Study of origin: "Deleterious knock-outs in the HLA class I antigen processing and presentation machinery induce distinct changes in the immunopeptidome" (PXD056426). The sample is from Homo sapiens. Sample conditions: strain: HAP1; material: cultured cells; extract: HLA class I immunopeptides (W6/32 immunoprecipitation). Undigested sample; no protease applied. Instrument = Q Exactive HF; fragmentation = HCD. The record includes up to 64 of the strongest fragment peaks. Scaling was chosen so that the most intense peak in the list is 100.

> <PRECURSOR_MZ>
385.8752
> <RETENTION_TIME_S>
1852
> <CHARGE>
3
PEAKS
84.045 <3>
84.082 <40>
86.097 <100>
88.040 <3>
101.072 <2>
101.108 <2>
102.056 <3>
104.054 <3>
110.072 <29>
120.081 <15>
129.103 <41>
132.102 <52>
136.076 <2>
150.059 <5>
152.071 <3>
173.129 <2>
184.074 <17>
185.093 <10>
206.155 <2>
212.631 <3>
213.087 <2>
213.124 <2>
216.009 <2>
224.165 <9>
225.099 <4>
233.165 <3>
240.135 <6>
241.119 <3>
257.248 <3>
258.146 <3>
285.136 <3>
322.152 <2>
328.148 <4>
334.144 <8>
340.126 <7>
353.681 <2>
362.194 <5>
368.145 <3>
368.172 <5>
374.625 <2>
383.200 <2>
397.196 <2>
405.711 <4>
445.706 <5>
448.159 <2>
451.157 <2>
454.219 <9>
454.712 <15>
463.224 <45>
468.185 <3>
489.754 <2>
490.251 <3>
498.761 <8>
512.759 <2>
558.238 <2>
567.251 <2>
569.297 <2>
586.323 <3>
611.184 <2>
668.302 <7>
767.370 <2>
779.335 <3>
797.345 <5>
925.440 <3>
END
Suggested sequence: KETVQHSDVL
Confidence: 99%
Next best: n/a
Elemental formula: C49H82N14O18 | Monoisotopic mass: 1154.5932 Da | Error: +9.2 ppm | Share of listed intensity explained: 64% | Protein match: Pyrroline-5-carboxylate reductase 1, mitochondrial (PYCR1, P32322) | Residues whose order the peaks leave open: K1-E2, T3-Q5
Identified fragments:
84.045,immonium E-H2O
84.082,immonium K-NH3
86.097,immonium L/I
88.040,immonium D
101.072,immonium Q
101.108,a1
102.056,immonium E
110.072,immonium H
132.102,y1
225.099,int HS
240.135,b2-H2O
241.119,b2-NH3
258.146,b2
340.126,int HSD
353.681,b6-NH3^2
362.194,b6^2
397.196,b7-NH3^2
405.711,b7^2
454.219,b8-H2O^2
454.712,b8-NH3^2
463.224,b8^2
468.185,int QHSD
512.759,b9^2
569.297,b5-NH3
586.323,b5
925.440,b8